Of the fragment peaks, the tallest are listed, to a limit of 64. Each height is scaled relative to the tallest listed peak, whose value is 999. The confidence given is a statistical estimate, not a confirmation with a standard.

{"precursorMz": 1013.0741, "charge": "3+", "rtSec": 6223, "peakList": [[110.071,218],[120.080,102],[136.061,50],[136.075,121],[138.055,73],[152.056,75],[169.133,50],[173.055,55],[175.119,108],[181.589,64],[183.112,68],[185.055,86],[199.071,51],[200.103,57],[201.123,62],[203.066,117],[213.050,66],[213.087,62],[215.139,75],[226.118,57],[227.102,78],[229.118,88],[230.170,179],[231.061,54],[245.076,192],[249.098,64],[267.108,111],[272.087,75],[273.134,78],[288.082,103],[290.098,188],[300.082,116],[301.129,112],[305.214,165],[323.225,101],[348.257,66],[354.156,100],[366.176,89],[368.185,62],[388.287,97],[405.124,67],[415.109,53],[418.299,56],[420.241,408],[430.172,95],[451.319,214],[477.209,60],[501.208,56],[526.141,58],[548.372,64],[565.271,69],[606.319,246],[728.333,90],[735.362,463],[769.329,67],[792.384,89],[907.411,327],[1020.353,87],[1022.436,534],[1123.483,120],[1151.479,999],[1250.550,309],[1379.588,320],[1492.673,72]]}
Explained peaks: 420.241 (b1 +[+304.2071]-D), 606.319 (b2 +W), 735.362 (b3 +E), 792.384 (b4 +G), 907.411 (b5 +D), 1022.436 (b6 +D), 1151.479 (b7 +E), 1250.550 (b8 +V), 1379.588 (b9 +E), 1492.673 (b10 +L), 203.066 (y2-H2O), 290.098 (y3-H3PO4), 405.124 (y4-H3PO4), 1020.353 (y9-H3PO4), 1123.483 (a7), 173.055 (internal GD), 200.103 (internal AQ), 201.123 (internal EV-CO), 229.118 (internal EV), 231.061 (internal DD), 245.076 (internal DE), 249.098 (internal EH-H2O), 267.108 (internal EH), 273.134 (internal HY-CO), 288.082 (internal GDD), 301.129 (internal HY), 366.176 (internal VEH), 430.172 (internal EHY), 501.208 (internal EHYA), 110.071 (immonium H), 136.075 (immonium Y), 305.214 (cleaved tag)
What it could be:
* [+304.2071]-DWEGDDEVELAQVEHYAEDDS[+79.9663]DS	moderate, 75%
* [+304.2071]-DWEGDDEVELAQVEHYAEDDSDS[+79.9663]	very weak, 25%
The doubt is over which residue is modified.
Precursor neutral mass: 3036.200 Da

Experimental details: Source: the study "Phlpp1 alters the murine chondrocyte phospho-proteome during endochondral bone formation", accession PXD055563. Species of origin: Mus musculus. The sample: material: chondrocytes; extract: phosphopeptide enriched (Fe-NTA); fraction: 09. Digestion of the proteins employed trypsin. MS used: Orbitrap Fusion Lumos.